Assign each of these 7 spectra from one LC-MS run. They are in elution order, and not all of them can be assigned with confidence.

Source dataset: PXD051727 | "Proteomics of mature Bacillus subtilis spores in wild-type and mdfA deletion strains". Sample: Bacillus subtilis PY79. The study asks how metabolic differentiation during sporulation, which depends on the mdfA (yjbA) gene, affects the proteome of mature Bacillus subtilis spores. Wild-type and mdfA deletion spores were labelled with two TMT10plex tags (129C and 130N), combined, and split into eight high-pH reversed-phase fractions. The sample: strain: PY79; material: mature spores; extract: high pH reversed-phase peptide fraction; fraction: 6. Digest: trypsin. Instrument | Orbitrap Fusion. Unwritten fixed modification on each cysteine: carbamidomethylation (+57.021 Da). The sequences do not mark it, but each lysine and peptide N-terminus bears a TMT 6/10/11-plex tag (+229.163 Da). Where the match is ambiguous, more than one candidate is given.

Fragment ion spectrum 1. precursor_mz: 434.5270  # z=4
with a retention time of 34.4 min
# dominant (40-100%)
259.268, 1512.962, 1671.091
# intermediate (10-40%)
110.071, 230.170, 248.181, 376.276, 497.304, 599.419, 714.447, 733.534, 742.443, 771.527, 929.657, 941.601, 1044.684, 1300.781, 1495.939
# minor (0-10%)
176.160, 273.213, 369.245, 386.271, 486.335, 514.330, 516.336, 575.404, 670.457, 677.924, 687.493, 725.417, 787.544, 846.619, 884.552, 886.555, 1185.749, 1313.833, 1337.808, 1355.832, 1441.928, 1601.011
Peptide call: RQIDM[Oxidation]LKK [98%]
Protein match: Protein-arginine kinase activator protein (mcsA, P37569)
Species: Bacillus subtilis
Residues whose order the peaks leave open: I3-D4
Assigned peaks:
742.443  b4
929.657  y4-CH4SO
230.170  cleaved tag
714.447  a4
376.276  y1
1044.684  y5-CH4SO
497.304  b2-NH3
599.419  a3
733.534  y2
846.619  y3
486.335  a2
725.417  b4-NH3
514.330  b2
386.271  b1

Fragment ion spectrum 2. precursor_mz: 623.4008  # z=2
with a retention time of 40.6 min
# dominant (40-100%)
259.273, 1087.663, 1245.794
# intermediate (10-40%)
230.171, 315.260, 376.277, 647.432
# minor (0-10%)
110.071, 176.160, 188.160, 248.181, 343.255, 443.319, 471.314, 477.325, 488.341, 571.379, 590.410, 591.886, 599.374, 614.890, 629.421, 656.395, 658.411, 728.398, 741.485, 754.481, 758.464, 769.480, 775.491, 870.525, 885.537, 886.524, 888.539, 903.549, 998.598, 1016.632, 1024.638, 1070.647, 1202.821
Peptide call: IQQGLTK [98%]
Protein match: Bacillaene synthase decarboxylase PksI (pksI, P40802)
Species: Bacillus subtilis
Residues whose order the peaks leave open: none
Assigned peaks:
1245.794  p
230.171  cleaved tag
376.277  y1
647.432  y4
315.260  a1
343.255  b1
903.549  y6
471.314  b2
477.325  y2
656.395  b4
886.524  y6-NH3
775.491  y5
769.480  b5
599.374  b3
870.525  b6
741.485  a5
614.890  p-NH3++
758.464  y5-NH3
571.379  a3
590.410  y3
629.421  y4-H2O
885.537  y6-H2O
443.319  a2

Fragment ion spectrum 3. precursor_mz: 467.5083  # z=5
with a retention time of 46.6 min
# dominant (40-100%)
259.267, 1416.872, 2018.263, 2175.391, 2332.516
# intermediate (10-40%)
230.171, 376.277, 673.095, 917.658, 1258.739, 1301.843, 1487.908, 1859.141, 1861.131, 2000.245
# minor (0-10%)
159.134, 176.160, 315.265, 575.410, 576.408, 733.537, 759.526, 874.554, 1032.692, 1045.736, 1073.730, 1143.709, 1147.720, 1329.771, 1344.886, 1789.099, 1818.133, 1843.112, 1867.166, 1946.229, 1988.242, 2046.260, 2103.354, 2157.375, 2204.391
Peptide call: unknown

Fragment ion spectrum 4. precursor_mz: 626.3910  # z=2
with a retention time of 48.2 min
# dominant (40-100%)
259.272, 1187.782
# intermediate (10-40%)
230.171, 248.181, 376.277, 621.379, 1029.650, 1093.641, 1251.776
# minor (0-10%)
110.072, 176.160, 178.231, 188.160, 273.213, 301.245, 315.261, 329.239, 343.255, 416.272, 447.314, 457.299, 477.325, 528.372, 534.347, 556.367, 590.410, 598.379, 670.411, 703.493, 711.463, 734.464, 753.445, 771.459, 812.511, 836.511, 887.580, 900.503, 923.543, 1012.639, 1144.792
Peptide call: VSPSYLK [50%]
Assigned peaks:
1251.776  p
230.171  cleaved tag
376.277  y1
923.543  y6
836.511  y5
301.245  a1
329.239  b1
416.272  b2
Likely also present: INVNTENQISSAK (3+), giving y2 447.314, b2 457.299, y3 534.347, b3 556.367, y4 621.379, b4 670.411, y5 734.464, b5 771.459, b6 900.503

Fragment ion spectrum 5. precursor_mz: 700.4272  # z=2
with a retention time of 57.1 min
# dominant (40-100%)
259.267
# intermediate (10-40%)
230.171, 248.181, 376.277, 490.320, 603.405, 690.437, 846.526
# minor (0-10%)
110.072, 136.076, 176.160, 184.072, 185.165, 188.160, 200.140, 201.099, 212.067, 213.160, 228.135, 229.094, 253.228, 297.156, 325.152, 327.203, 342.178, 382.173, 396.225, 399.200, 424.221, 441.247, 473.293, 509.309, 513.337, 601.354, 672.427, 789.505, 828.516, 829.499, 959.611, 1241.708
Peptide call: none found

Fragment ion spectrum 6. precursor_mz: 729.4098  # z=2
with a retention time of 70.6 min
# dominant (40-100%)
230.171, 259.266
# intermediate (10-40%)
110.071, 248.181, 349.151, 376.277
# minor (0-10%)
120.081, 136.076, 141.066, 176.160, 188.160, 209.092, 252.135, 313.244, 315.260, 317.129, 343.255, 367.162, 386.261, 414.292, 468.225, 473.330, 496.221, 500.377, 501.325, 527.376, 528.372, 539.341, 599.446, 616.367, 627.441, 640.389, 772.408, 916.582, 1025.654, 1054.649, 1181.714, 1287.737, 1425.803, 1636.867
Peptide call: unknown

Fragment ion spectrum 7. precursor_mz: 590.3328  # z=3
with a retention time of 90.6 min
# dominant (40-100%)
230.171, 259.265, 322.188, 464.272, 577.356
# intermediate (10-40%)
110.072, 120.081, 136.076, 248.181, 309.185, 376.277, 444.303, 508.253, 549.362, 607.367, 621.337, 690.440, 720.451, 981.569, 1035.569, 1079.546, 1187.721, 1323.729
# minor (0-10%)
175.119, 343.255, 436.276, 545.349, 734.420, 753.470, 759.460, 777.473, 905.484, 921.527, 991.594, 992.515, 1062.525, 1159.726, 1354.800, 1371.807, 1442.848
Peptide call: unidentified